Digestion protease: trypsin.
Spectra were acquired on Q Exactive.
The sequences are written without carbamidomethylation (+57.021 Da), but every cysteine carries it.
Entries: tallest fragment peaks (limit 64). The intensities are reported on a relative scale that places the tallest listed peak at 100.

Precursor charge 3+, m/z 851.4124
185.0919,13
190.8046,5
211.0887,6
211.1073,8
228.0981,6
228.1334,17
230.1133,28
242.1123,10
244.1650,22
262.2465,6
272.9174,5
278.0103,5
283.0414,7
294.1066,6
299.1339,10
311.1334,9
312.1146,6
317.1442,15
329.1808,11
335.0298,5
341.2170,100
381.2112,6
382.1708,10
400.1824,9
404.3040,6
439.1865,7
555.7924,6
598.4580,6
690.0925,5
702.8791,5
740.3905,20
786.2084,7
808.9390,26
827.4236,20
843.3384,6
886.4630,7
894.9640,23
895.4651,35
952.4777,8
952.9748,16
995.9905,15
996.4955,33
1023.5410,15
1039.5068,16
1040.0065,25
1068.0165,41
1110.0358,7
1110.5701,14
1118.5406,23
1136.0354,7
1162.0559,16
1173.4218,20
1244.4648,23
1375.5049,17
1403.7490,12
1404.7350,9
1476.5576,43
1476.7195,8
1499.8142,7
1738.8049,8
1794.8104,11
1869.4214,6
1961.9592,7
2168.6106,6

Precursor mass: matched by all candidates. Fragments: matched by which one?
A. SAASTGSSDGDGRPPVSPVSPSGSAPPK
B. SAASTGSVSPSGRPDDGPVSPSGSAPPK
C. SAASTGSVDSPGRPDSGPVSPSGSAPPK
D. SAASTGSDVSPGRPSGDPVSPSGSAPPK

Best fit: A
b and y ions matched: 18 for A, 12 for B, 12 for C and 12 for D.

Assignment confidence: 0.99
Fragment matches: 185.0919: internal SP | 230.1133: b3 | 242.1123: internal PSG | 244.1650: y2 | 299.1339: b4-H2O | 317.1442: b4 | 341.2170: y3 | 381.2112: internal PPVS | 400.1824: b5-H2O | 555.7924: y12²⁺ | 740.3905: y8 | 808.9390: y17²⁺ | 827.4236: y9 | 894.9640: y19²⁺ | 895.4651: y19²⁺ 13C | 952.4777: y20²⁺ | 952.9748: y20²⁺ 13C | 995.9905: y21²⁺ | 996.4955: y21²⁺ 13C | 1023.5410: y11 | 1039.5068: y22²⁺ | 1040.0065: y22²⁺ 13C | 1068.0165: y23²⁺ | 1110.0358: y24-NH3²⁺ | 1110.5701: y12 | 1118.5406: y24²⁺ | 1162.0559: y25²⁺ | 1403.7490: y15 | 1794.8104: b20-H2O